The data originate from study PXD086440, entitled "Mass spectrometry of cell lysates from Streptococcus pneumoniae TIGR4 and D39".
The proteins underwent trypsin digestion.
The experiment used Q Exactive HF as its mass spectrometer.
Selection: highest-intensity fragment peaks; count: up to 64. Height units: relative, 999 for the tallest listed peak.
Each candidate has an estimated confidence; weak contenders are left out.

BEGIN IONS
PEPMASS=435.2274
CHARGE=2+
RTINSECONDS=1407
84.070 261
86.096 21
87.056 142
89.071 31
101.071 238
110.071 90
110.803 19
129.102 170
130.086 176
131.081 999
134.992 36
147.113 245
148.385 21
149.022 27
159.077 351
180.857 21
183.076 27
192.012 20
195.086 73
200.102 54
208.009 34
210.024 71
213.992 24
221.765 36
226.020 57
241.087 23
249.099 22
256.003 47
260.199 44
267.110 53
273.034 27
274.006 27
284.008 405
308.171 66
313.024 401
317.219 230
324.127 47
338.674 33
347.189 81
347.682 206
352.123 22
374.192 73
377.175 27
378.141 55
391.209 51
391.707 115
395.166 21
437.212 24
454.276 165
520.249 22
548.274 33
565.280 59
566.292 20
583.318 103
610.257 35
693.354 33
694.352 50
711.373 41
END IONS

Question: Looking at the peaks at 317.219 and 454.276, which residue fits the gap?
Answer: The residue mass of histidine (H) is 137.059, which matches the gap of 137.057.

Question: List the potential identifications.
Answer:
  SAQEHGLK, 99%

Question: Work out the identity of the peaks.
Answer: 147.113 -> y1 | 260.199 -> y2 | 317.219 -> y3 | 454.276 -> y4 | 583.318 -> y5 | 711.373 -> y6 | 391.707 -> y7^2 | 159.077 -> b2 | 610.257 -> b6 | 129.102 -> y1-H2O | 130.086 -> y1-NH3 | 566.292 -> y5-NH3 | 694.352 -> y6-NH3 | 347.189 -> y6-H2O^2 | 347.682 -> y6-NH3^2 | 131.081 -> a2 | 195.086 -> internal-HG | 200.102 -> internal-AQ | 249.099 -> internal-EH-H2O | 267.110 -> internal-EH | 308.171 -> internal-HGL | 395.166 -> internal-QEH | 437.212 -> internal-EHGL | 86.096 -> imm L/I | 101.071 -> imm Q | 110.071 -> imm H